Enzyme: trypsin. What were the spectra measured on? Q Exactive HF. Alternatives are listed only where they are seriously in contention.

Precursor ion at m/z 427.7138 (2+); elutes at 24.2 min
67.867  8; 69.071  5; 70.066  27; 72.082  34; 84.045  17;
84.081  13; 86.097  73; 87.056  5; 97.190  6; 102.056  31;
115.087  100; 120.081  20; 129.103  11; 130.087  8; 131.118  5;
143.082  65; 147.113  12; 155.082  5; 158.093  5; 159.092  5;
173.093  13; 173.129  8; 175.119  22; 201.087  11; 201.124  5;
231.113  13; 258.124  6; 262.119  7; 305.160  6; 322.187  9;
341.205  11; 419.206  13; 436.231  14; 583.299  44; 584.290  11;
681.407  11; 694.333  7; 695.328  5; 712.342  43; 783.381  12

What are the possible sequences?
#1 AAEFNFR (very high)

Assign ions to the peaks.
115.09 [a2], 143.08 [b2], 583.30 [y4], 712.34 [y5], 102.06 [immonium E], 175.12 [y1], 120.08 [immonium F], 84.05 [immonium E-H2O], 436.23 [y3], 173.09 [internal-AE-CO], 783.38 [y6], 201.09 [internal-AE], 322.19 [y2], 694.33 [y5-H2O], 262.12 [internal-FN], 305.16 [y2-NH3], 87.06 [immonium N], 158.09 [y1-NH3]

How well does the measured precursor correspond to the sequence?
The mass error is +5.6 ppm, as the calculated m/z is 427.7114.

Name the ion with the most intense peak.
That peak, m/z 115.087, is a2: the first 2 residues (AA), charge 1+, minus CO.

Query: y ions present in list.
y1, y2, y3, y4, y5 and y6.

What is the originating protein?
Troponin I (TpnI, A0A7D5K2L1, Locusta migratoria), residues 161 to 167; the same sequence is also encoded elsewhere (other genes: 1).